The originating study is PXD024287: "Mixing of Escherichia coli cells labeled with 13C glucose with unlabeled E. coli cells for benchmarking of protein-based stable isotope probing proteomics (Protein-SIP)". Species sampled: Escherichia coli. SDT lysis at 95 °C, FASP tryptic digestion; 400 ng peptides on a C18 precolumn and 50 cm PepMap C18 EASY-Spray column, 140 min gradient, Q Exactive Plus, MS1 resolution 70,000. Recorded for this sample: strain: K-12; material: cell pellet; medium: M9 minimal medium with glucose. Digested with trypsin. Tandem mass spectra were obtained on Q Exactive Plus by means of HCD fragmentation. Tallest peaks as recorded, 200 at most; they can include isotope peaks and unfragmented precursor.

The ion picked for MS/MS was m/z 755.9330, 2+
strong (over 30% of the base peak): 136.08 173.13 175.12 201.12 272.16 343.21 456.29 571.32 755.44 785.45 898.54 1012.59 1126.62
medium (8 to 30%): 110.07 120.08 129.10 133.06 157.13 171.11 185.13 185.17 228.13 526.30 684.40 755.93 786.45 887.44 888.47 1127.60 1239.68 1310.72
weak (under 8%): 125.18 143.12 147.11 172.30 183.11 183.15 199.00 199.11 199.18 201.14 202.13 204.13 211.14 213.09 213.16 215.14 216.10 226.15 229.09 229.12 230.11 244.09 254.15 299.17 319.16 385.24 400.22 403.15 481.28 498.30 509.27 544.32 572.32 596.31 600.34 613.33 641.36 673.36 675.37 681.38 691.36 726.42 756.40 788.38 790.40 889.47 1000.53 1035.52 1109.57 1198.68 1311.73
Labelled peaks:
- 143.12: int. VA-CO
- 157.13: int. AL-CO
- 171.11: int. VA
- 173.13: a2
- 175.12: y1
- 183.11: b2-H2O
- 183.15: int. IP-CO
- 185.13: int. AL
- 201.12: b2
- 202.13: b2 iso1
- 211.14: int. IP
- 215.14: int. IT
- 228.13: int. LN
- 229.09: int. NN
- 229.12: int. LD
- 254.15: b3-H2O
- 272.16: b3
- 299.17: int. ALN
- 343.21: y3
- 385.24: b4
- 456.29: y4
- 481.28: b5-H2O
- 571.32: y5
- 596.31: b6-NH3
- 613.33: b6
- 684.40: y6
- 726.42: b7
- 755.93: prec 2+
- 785.45: y7
- 786.45: y7 iso1
- 898.54: y8
- 1012.59: y9
- 1126.62: y10
- 1239.68: y11
- 1310.72: y12
- 1311.73: y12 iso1
Suggested sequence: TVALNNITLDIPAR
How sure: very high, 99%
Cleavages seen: 11 of 13
From protein: Ribosome-associated ATPase (rbbA, P37624)
Protein positions: 25-38
Measured neutral mass: 1509.851 Da